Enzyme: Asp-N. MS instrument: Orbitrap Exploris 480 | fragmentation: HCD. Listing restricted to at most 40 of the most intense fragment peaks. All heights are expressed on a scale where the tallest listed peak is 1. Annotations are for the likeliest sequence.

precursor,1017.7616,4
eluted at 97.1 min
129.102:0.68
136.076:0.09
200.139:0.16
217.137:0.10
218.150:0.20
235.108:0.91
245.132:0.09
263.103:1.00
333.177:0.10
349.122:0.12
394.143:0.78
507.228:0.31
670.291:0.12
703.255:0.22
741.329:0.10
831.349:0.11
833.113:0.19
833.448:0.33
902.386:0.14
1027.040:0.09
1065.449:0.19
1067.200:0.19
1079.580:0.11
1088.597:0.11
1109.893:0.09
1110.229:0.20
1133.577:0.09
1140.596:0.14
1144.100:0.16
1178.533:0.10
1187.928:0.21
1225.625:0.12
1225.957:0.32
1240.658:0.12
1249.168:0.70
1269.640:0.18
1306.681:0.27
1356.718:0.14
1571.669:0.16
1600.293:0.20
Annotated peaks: 218.150 y2, 333.177 y3, 1088.597 y10, 1079.580 y19 2+, 1144.100 y20 2+, 1249.168 y22 2+, 833.113 y22 3+, 1306.681 y23 2+, 1600.293 y28 2+, 1067.200 y28 3+, 1109.893 y29 3+, 1133.577 y30 3+, 1187.928 y31 3+, 1225.625 y32 3+, 263.103 b2, 394.143 b3, 507.228 b4, 670.291 b5, 741.329 b6, 1571.669 b13, 200.139 y2-H2O, 1240.658 y22-NH3 2+, 235.108 a2, 217.137 int. ML-CO, 245.132 int. ML, 703.255 int. PC[Carbamidomethyl]C[Carbamidomethyl]AVD, 136.076 Imm-Y, 833.448 y22 3+ iso1, 1110.229 y29 3+ iso1, 1225.957 y32 3+ iso1
Peptide: DFMLYAKPC[Carbamidomethyl]C[Carbamidomethyl]AVDPIENEEDRKKAVSNINTLLDKA [90%]
Elemental formula: C175H283N47O58S3; Calculated monoisotopic mass: 4066.9802 Da; Precursor error: +9.1 ppm; Matched intensity: 80%; Backbone bonds with an ion: 13 of 34; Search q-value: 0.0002; Residues whose order the peaks leave open: D1-F2, P8-V12, P14-I15, N17-V25, S26-L32, K34-A35